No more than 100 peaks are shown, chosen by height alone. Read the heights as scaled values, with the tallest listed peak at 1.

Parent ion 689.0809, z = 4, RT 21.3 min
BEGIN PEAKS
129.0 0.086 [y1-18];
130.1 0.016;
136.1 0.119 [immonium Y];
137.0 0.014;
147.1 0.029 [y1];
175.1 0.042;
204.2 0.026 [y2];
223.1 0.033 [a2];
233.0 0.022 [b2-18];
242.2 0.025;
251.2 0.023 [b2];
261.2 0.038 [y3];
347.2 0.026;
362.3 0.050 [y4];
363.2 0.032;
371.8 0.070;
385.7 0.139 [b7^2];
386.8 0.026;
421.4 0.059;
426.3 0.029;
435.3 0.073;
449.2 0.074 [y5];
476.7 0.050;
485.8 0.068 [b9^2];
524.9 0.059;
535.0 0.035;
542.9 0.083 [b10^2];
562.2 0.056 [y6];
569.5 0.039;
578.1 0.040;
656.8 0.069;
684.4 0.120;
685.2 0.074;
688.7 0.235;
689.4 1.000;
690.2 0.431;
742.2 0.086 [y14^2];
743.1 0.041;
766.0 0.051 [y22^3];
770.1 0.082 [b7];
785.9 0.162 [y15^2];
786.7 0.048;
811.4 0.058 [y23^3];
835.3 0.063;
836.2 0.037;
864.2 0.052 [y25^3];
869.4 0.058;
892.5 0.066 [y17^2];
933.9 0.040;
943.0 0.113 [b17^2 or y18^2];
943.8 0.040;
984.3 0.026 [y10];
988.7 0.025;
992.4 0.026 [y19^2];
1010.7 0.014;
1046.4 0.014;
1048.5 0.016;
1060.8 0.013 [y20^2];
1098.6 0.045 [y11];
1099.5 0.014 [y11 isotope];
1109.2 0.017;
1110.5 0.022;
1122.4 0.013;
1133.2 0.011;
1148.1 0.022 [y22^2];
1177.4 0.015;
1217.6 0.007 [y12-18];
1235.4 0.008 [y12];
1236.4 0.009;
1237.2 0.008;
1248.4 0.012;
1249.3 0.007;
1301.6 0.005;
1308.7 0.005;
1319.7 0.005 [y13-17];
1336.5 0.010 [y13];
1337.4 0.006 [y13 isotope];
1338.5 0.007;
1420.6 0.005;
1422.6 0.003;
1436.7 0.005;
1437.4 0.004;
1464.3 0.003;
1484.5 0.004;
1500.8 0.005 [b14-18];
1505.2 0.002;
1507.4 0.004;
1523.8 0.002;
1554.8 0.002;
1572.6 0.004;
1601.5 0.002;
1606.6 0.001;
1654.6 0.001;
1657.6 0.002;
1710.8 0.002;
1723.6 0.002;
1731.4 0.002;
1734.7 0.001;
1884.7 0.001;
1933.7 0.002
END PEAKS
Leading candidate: YSAHSSHVTNVSFTHNDGHLISTGGK, confident
Mods: none; Calculated mass: 2752.2954 Da; Share of listed intensity explained: 35%; Bonds covered: 20 of 25; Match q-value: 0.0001; Neutral mass: 2752.294 Da

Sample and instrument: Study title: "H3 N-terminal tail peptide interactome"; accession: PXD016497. This one is from Xenopus laevis. The sample: material: egg extract; extract: biotinylated H3.3 N-terminal tail peptide pull-down, streptavidin beads. Proteins were subjected to digestion with trypsin. Measured on Orbitrap Fusion (HCD). Fragments were measured at unit resolution, so match them within 0.5 m/z.